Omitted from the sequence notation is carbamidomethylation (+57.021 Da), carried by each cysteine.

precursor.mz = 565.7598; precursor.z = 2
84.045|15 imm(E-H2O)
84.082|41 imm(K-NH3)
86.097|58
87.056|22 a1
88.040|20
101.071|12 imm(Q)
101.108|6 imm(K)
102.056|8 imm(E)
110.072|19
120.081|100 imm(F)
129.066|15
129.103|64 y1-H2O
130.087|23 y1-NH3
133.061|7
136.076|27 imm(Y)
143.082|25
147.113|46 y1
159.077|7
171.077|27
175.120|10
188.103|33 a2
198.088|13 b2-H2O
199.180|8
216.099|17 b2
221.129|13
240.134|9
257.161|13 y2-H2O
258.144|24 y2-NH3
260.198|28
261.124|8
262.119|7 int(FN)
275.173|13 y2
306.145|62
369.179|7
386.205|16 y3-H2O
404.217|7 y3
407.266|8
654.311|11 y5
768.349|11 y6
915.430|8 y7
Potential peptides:
1) NTFNSYEQK, probability 0.99
Mods: none
Elemental formula: C49H71N13O18
Error: +0.9 ppm
Cleavages seen: 6 of 8
Source protein: HECT-type E3 ubiquitin transferase (PF3D7_0826100, Q8IB94)
Location: 2985-2993

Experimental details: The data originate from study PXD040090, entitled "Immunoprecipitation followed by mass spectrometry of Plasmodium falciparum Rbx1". The sample was prepared from Plasmodium falciparum 3D7. The sample: genotype: episomal PfRbx1-myc expression; treatment: Myc-Trap immunoprecipitation; extract: anti-Myc immunoprecipitate eluate. Enzyme used for proteolysis: trypsin. Instrument: Q Exactive HF (fragmentation by HCD).